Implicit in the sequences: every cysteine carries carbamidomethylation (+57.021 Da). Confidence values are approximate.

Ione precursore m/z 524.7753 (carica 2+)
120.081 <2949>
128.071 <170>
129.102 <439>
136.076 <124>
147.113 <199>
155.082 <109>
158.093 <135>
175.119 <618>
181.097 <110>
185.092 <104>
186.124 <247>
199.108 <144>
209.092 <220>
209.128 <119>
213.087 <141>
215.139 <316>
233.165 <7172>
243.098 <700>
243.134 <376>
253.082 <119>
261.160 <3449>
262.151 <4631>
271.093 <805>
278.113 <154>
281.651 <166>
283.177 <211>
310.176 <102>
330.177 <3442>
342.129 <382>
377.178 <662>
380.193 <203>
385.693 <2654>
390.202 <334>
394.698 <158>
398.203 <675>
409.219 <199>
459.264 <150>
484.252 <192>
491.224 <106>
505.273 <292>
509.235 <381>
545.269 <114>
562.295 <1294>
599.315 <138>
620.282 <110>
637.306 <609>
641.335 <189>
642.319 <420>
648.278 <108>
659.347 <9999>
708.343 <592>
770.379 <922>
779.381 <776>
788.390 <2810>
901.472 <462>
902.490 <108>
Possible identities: {"FLEPGKN[Deamidated]SR": 0.99}
Theoretical neutral mass: 1047.5349 Da
Explained intensity: 85%
Measured neutral mass: 1047.536 Da
Ions assigned: y6 = 659.35, a2 = 233.17, y2 = 262.15, b2 = 261.16, y6^2+ = 330.18, Imm-F = 120.08, y7 = 788.39, b7-NH3^2+ = 385.69, y5 = 562.30, b7-NH3 = 770.38, PGKN[Deamidated] internal = 398.20, y3 = 377.18, y1 = 175.12, y8 = 901.47, y6-NH3 = 642.32, LE internal = 243.13, b3 = 390.20, LE-CO internal = 215.14, y4 = 505.27, GK internal = 186.12, PGK internal = 283.18, y6-H2O = 641.34, y5^2+ = 281.65, y7^2+ = 394.70, y1-NH3 = 158.09, y5-NH3 = 545.27, PG internal = 155.08

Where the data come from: The sample analysed here came from Homo sapiens. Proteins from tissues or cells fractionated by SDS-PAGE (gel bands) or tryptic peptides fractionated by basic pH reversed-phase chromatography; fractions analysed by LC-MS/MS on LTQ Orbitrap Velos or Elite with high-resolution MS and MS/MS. Sample details: clinical group: histologically normal; time: adult; material: adrenal gland; extract: SDS-PAGE gel protein fractionation; method: gel fractionation, LTQ Orbitrap Elite; fraction: 14. Proteolysis: trypsin. Peptide fragmentation: HCD.